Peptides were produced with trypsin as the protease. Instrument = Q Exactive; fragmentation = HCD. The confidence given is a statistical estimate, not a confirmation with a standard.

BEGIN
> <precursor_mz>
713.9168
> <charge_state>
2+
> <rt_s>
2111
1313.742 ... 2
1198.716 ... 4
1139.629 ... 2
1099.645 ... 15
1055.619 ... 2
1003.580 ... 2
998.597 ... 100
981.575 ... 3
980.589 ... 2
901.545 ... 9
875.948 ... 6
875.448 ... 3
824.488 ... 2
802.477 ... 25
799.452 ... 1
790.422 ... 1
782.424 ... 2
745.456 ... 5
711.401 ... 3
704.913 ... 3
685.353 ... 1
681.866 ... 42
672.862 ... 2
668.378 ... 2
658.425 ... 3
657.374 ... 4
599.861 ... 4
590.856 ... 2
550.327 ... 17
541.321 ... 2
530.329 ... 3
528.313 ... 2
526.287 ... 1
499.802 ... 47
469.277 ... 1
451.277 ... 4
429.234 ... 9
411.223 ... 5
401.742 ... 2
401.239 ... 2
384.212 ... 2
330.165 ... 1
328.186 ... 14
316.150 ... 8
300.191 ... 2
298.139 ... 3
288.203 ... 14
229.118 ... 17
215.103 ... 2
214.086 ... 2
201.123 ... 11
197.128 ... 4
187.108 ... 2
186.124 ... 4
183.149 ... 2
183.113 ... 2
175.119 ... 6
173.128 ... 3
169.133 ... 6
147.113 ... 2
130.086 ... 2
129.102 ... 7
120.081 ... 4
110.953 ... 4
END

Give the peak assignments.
{"175.119": "y1", "288.203": "y2", "530.329": "y4", "658.425": "y5", "745.456": "y6", "802.477": "y7", "401.742": "y7(2+)", "901.545": "y8", "451.277": "y8(2+)", "998.597": "y9", "499.802": "y9(2+)", "1099.645": "y10", "550.327": "y10(2+)", "1198.716": "y11", "599.861": "y11(2+)", "1313.742": "y12", "657.374": "y12(2+)", "229.118": "b2", "328.186": "b3", "429.234": "b4", "526.287": "b5", "1139.629": "b11", "980.589": "y9-H2O", "981.575": "y9-NH3", "541.321": "y10-H2O(2+)", "590.856": "y11-H2O(2+)", "411.223": "b4-H2O", "201.123": "a2", "300.191": "a3", "401.239": "a4", "704.913": "p-H2O(2+)", "169.133": "PV-CO internal", "187.108": "DV-CO internal", "197.128": "PV internal", "215.103": "DV internal", "298.139": "DVT-H2O internal", "316.150": "DVT internal", "469.277": "PVGSK internal"}

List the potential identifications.
IDVTPVGSKLEIR
Estimated probability: 0.99

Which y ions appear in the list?
y1, y2, y4, y5, y6, y7, y8, y9, y10, y11 and y12.

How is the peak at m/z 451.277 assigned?
Ion y8(2+) is the peak at m/z 451.277: the last 8 residues (VGSKLEIR), charge 2+.